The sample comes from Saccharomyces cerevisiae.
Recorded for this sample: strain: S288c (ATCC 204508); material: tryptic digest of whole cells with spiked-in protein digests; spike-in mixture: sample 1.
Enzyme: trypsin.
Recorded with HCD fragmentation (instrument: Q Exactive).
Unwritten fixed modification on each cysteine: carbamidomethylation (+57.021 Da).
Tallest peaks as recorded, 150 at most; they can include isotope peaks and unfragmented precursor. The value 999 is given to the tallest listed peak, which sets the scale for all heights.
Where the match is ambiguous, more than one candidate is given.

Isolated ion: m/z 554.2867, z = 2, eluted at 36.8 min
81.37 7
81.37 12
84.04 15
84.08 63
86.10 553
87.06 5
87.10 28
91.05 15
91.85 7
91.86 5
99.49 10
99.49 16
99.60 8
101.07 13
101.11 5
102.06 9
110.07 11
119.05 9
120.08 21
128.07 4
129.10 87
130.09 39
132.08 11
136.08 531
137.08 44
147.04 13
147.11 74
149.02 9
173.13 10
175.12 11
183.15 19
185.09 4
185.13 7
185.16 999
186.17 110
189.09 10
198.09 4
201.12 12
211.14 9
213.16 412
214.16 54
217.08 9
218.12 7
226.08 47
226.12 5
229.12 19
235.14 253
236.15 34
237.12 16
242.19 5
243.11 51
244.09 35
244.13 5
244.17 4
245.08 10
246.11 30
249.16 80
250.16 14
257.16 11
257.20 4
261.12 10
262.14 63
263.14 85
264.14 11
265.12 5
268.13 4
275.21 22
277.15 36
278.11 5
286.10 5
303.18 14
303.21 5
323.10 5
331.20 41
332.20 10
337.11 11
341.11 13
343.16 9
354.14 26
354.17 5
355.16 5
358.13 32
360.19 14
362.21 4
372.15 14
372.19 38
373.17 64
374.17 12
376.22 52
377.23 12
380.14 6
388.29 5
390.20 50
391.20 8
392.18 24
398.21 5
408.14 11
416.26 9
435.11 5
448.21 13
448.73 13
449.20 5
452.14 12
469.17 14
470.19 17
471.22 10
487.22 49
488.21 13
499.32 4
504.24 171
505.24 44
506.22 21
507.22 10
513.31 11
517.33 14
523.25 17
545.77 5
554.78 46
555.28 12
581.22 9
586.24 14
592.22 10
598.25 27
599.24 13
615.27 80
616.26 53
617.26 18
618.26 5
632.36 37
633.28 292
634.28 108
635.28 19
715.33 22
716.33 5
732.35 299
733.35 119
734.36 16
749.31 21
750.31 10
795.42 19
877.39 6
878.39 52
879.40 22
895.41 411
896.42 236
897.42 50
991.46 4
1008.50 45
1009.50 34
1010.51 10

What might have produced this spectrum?
1. VLYVENQDK (0.99)

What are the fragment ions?
147.11: y1, 262.14: y2, 390.20: y3, 504.24: y4, 633.28: y5, 732.35: y6, 895.41: y7, 448.21: y7++, 1008.50: y8, 213.16: b2, 376.22: b3, 129.10: y1-H2O, 130.09: y1-NH3, 244.13: y2-H2O, 372.19: y3-H2O, 373.17: y3-NH3, 615.27: y5-H2O, 715.33: y6-NH3, 877.39: y7-H2O, 878.39: y7-NH3, 185.16: a2, 545.77: parent-NH3++, 201.12: internal VE-CO, 226.08: internal EN-H2O, 229.12: internal VE, 235.14: internal YV-CO, 243.11: internal NQ, 244.09: internal EN, 249.16: internal LY-CO, 263.14: internal YV, 277.15: internal LY, 343.16: internal VEN, 354.14: internal ENQ-H2O, 358.13: internal NQD, 372.15: internal ENQ, 392.18: internal YVE, 471.22: internal VENQ, 506.22: internal YVEN, 84.04: imm E-H2O, 84.08: imm K-NH3, 86.10: imm L/I, 87.06: imm N, 101.07: imm Q, 101.11: imm K, 102.06: imm E, 136.08: imm Y, 87.10: imm L/I 13C, 137.08: imm Y 13C, 186.17: a2 13C, 214.16: b2 13C, 236.15: internal YV-CO 13C, 250.16: internal LY-CO 13C, 264.14: internal YV 13C, 374.17: y3-NH3 13C, 377.23: b3 13C, 391.20: y3 13C, 505.24: y4 13C, 507.22: internal YVEN 13C, 634.28: y5 13C, 635.28: y5 13C2, 733.35: y6 13C, 734.36: y6 13C2, 879.40: y7-NH3 13C, 896.42: y7 13C, 897.42: y7 13C2, 1009.50: y8 13C, 1010.51: y8 13C2

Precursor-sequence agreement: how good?
Calculation gives m/z 554.2877, hence an error of -1.8 ppm.

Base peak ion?
At m/z 185.16 the ion is a2, which denotes the first 2 residues (VL), charge 1+, minus CO.

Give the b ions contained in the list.
b2 and b3.